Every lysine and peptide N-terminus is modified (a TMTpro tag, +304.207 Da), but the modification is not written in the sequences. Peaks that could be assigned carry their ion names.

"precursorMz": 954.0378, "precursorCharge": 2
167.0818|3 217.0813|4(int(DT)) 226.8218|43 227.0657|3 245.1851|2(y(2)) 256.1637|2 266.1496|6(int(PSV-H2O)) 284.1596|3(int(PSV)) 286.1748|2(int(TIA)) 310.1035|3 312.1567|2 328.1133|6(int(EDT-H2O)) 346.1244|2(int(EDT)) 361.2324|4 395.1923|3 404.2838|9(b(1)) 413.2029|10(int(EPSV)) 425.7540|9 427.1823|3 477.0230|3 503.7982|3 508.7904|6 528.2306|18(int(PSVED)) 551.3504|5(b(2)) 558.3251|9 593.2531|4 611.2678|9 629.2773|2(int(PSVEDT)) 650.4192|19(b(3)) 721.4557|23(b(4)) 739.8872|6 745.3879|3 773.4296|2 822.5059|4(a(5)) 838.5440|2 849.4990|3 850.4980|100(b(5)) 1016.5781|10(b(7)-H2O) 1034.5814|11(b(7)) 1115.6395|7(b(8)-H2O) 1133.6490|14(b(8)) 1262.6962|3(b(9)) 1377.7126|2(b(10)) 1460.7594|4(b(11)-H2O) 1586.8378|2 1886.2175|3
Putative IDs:
1. VFVAEPSVEDTIAIL	almost certain, 99%
Calculated monoisotopic mass: 1906.0624 Da; Precursor error: -0.7 ppm; Explained intensity: 68%; Cleavages seen: 10 of 14; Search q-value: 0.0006; Neutral mass: 1906.061 Da; Cleavage: one end was not made by the enzyme

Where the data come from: Digestion was done with trypsin. Spectrometer: Orbitrap Fusion Lumos.